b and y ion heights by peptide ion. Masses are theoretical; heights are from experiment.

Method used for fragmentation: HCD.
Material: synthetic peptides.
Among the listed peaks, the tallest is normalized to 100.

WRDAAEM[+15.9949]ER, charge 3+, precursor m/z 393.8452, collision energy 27
175.119, 32.3 <y1+>
226.102, 5.5 <y3++>
229.611, 8.1 <b3++>
265.130, 17.8 <b4++>
290.623, 3.6 <y4++>
300.648, 6.0 <b5++>
304.162, 50.3 <y2+>
343.188, 5.7 <b2+>
365.169, 2.3 <b6++>
451.197, 87.5 <y3+>
458.215, 38.9 <b3+>
497.225, 43.0 <y8++>
529.252, 100.0 <b4+>
580.240, 70.5 <y4+>
600.289, 78.1 <b5+>
651.277, 10.5 <y5+>
722.314, 2.2 <y6+>
729.331, 16.9 <b6+>

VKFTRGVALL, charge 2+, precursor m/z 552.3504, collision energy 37
132.102, 23.8 <y1+>
228.171, 6.4 <b2+>
245.186, 8.2 <y2+>
345.208, 2.3 <b6++>
375.239, 2.9 <b3+>
394.742, 1.1 <b7++>
430.261, 3.4 <b8++>
486.803, 1.6 <b9++>
502.816, 3.5 <y9++>
628.414, 2.9 <y6+>
689.409, 4.9 <b6+>
729.462, 16.9 <y7+>
788.478, 8.6 <b7+>
859.515, 29.0 <b8+>
876.530, 100.0 <y8+>
972.599, 6.3 <b9+>
1004.625, 8.5 <y9+>

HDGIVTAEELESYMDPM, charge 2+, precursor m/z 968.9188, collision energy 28
247.111, 100.0 <y2+>
362.138, 24.1 <y3+>
423.199, 4.8 <b4+>
522.267, 7.5 <b5+>
694.352, 5.7 <b7+>
823.394, 7.4 <b8+>
952.437, 6.8 <b9+>
1065.521, 8.2 <b10+>
1194.564, 19.7 <b11+>
1281.596, 11.7 <b12+>
1575.700, 8.8 <b14+>
1690.726, 21.8 <b15+>

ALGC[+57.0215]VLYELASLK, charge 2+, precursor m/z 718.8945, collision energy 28
147.113, 13.0 <y1+>
185.128, 36.5 <b2+>
242.150, 7.8 <b3+>
347.229, 17.2 <y3+>
402.181, 18.1 <b4+>
418.266, 10.2 <y4+>
501.249, 24.3 <b5+>
531.350, 10.4 <y5+>
614.333, 11.1 <b6+>
660.393, 26.8 <y6+>
823.456, 83.0 <y7+>
906.439, 13.1 <b8+>
936.540, 100.0 <y8+>
1035.609, 51.4 <y9+>
1195.639, 16.2 <y10+>
1252.661, 73.6 <y11+>

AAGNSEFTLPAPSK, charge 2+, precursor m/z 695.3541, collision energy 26
143.081, 12.4 <b2+>
147.113, 5.9 <y1+>
200.103, 6.7 <b3+>
234.145, 4.7 <y2+>
314.146, 14.4 <b4+>
331.198, 55.7 <y3+>
402.235, 9.4 <y4+>
499.287, 100.0 <y5+>
530.221, 5.2 <b6+>
612.372, 18.9 <y6+>
659.836, 4.2 <y13++>
713.419, 29.5 <y7+>
778.337, 4.8 <b8+>
860.488, 56.6 <y8+>
891.421, 8.0 <b9+>
989.530, 27.0 <y9+>
1059.510, 5.8 <b11+>
1076.562, 26.8 <y10+>
1190.605, 4.7 <y11+>
1247.627, 17.5 <y12+>